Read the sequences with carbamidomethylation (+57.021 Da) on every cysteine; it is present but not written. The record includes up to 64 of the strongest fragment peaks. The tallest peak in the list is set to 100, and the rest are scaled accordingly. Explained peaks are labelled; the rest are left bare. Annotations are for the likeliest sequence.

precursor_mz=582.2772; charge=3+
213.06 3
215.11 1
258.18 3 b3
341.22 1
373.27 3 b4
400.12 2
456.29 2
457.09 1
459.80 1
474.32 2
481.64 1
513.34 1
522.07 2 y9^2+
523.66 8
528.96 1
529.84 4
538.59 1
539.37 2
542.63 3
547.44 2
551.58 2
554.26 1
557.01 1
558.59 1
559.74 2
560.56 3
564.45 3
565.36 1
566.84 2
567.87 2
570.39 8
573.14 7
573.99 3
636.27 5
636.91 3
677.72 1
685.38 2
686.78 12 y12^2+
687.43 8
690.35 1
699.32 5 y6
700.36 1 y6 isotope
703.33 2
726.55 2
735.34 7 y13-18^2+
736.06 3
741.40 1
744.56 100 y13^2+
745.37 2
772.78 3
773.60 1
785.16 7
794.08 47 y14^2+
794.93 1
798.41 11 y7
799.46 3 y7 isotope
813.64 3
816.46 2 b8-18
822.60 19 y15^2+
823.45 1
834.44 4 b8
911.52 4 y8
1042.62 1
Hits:
1. TGVDTTQMIVDQDGHK, almost certain, 99%
Modified residues: none
Precursor mass error: +0.0 ppm
Bonds covered: 8 of 15
Protein: 5-dehydro-2-deoxygluconokinase (iolC, P42414)
Position in protein: 82-97
Taxon: Bacillus subtilis
Measured neutral mass: 1743.810 Da
Order not fixed by the main ion series: T5-Q7, D11-K16

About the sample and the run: Organism: Bacillus subtilis subsp. subtilis str. 168. Sample conditions: strain: 168 trp+; material: cells; extract: Lys-C digest; method: LTQ Orbitrap Elite, CID. The technique used to fragment the peptides was CID. Fragment masses are of low resolution, good to about 0.5 m/z.